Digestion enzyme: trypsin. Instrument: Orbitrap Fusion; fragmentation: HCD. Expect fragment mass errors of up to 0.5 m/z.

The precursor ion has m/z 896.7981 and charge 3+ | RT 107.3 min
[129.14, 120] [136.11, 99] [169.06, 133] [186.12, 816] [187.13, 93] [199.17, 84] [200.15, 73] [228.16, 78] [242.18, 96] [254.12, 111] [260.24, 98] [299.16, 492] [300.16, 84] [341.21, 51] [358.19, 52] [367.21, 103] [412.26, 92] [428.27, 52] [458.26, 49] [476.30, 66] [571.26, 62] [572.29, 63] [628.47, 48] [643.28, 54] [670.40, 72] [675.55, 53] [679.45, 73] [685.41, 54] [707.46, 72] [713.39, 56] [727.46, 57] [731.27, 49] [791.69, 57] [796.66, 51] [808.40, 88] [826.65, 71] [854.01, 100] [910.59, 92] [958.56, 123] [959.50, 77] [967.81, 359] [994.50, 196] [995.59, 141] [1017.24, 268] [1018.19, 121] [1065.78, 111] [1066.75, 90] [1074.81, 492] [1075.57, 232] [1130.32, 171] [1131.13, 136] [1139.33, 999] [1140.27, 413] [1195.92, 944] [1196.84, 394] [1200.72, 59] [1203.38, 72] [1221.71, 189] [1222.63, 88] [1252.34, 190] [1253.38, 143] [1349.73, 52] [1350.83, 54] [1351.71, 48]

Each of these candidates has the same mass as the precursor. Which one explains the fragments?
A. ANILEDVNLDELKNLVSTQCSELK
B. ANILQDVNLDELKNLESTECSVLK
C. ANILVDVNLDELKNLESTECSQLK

Answer: A (ANILEDVNLDELKNLVSTQCSELK). Count of matched b and y ions: 21 for A, 17 for B and 10 for C.

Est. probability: 0.99
Annotation:
m/z 260.24: y2
m/z 476.30: y4
m/z 707.46: y6
m/z 808.40: y7
m/z 994.50: y9
m/z 1221.71: y11
m/z 1349.73: y12
m/z 675.55: y12²⁺
m/z 796.66: y14²⁺
m/z 854.01: y15²⁺
m/z 910.59: y16²⁺
m/z 967.81: y17²⁺
m/z 1017.24: y18²⁺
m/z 1074.81: y19²⁺
m/z 1139.33: y20²⁺
m/z 1195.92: y21²⁺
m/z 1252.34: y22²⁺
m/z 186.12: b2
m/z 299.16: b3
m/z 412.26: b4
m/z 670.40: b12²⁺
m/z 129.14: y1-H2O
m/z 242.18: y2-H2O
m/z 458.26: y4-H2O
m/z 958.56: y17-H2O²⁺
m/z 1065.78: y19-H2O²⁺
m/z 1130.32: y20-H2O²⁺
m/z 169.06: b2-NH3
m/z 727.46: a7
m/z 995.59: y9 M+1
m/z 1222.63: y11 M+1
m/z 1350.83: y12 M+1